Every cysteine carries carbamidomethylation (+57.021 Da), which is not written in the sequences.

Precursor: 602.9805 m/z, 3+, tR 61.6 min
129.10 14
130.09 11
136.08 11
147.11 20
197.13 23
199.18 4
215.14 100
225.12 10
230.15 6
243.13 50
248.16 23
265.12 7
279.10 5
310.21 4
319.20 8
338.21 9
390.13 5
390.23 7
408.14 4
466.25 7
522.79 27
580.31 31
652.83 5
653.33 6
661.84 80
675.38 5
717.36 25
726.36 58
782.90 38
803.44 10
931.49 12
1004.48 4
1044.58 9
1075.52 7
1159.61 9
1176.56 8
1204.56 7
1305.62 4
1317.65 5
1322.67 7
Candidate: ELLEYDLQQREAATK (near certain, 99%)
Elemental formula: C78H127N21O28; Mass error: +2.1 ppm; Explained intensity: 89%; Cleavages seen: 12 of 14; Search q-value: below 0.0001; Order not fixed by the main ion series: E1-L2, R10-E11
Matched peaks:
215.14 a2
661.84 y11++
726.36 y12++
243.13 b2
782.90 y13++
580.31 y10++
522.79 y9++
717.36 y12-H2O++
248.16 y2
147.11 y1
129.10 y1-H2O
931.49 y8
130.09 y1-NH3
136.08 Y immonium
803.44 y7
225.12 b2-H2O
1159.61 y10
338.21 b3-H2O
1044.58 y9
319.20 y3
466.25 y8++
390.23 y4
1322.67 y11
653.33 y11-H2O++ iso1
230.15 y2-H2O
675.38 y6
390.13 EYD-H2O internal
652.83 y11-H2O++
279.10 YD internal
408.14 EYD internal

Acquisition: The peptides result from digestion with trypsin. Tandem mass spectra were obtained on Orbitrap Exploris 480 by means of HCD fragmentation.